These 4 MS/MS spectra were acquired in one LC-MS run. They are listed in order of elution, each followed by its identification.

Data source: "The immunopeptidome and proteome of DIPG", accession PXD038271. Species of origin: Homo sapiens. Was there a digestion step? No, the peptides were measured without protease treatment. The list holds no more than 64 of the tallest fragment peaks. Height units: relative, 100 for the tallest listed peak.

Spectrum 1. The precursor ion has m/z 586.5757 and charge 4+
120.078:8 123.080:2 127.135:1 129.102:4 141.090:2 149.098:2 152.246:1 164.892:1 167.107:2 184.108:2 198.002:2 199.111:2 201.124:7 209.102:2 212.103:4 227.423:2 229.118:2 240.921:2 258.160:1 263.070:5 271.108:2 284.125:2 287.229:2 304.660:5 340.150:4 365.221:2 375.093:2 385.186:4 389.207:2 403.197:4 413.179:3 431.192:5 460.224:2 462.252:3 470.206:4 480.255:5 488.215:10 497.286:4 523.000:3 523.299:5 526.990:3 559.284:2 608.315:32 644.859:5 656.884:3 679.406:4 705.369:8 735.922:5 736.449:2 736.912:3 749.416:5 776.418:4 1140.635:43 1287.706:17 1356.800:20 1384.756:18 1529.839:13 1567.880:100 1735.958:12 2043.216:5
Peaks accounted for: y12+ at 1356.800; y13++ at 735.922; y14+ at 1567.880; y14+++ at 523.299; y16+ at 1735.958; b2+ at 209.102; b5+ at 480.255; b6+ at 608.315; b6++ at 304.660; b7+ at 705.369; b8+ at 776.418; y1-H2O+ at 129.102; b5-H2O+ at 462.252; internal PN-CO at 184.108; internal VT at 201.124; internal PN at 212.103; internal DL at 229.118
Candidate: AHVTAQPAPNPEDLKRATSIVK (good)
Organism: Bos taurus

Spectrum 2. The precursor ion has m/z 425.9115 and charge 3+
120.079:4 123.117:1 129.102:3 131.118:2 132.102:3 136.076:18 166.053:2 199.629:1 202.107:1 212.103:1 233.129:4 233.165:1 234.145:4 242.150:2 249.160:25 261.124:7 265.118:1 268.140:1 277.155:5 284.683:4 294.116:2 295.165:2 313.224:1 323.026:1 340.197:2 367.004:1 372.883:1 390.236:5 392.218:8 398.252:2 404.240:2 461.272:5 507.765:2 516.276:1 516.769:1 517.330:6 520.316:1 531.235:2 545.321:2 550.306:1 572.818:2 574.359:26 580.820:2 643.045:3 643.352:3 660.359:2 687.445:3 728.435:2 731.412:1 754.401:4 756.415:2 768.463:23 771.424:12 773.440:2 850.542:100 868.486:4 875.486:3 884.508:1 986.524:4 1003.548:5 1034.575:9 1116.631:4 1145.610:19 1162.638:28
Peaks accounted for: y1+ at 132.102; y2+ at 295.165; y3+ at 392.218; y4+ at 520.316; y6+ at 731.412; y8+ at 1034.575; y9+ at 1162.638; b2+ at 242.150; b3+ at 398.252; b3++ at 199.629; b4+ at 545.321; b6+ at 756.415; b7+ at 884.508; b9++ at 572.818; y2-H2O+ at 277.155; y9-NH3+ at 1145.610; internal PNK at 340.197; immonium F at 120.079; immonium Y at 136.076
Candidate: LQRFPNKPYL (firm)
Organism: Homo sapiens

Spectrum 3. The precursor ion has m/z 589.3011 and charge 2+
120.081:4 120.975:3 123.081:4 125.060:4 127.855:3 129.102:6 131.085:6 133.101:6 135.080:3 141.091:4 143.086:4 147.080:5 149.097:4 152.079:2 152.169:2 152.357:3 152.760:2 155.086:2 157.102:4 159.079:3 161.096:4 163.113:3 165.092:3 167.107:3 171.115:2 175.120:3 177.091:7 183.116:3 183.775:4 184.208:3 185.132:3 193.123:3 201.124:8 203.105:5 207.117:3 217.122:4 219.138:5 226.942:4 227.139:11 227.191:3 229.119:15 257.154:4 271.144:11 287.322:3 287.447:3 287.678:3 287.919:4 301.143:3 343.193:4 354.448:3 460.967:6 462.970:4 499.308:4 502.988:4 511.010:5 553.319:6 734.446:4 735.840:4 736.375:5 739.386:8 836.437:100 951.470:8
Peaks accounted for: y1+ at 175.120; y4+ at 553.319; y6+ at 739.386; y7+ at 836.437; y8+ at 951.470; b2+ at 227.139
Candidate: [Acetyl]-ALDPADQHLR (good)
Organism: Homo sapiens

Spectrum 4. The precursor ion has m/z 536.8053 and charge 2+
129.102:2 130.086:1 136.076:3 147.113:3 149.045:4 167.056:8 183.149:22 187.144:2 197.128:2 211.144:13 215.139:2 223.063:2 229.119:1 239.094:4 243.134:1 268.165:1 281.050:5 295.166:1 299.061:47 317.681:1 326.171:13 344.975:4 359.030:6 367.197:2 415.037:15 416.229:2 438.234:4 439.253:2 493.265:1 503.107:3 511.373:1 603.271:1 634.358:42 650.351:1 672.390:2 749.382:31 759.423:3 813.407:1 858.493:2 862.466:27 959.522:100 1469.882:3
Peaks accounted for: y1+ at 147.113; y3+ at 367.197; y4+ at 438.234; y6+ at 634.358; y6++ at 317.681; y7+ at 749.382; y8+ at 862.466; y9+ at 959.522; b2+ at 211.144; b4+ at 439.253; y1-H2O+ at 129.102; y1-NH3+ at 130.086; a2+ at 183.149; internal PV at 197.128; internal LD at 229.119; internal PVA at 268.165; internal PLD at 326.171; immonium Y at 136.076
Candidate: IPLDPVAGYK (firm)
Organism: Bos taurus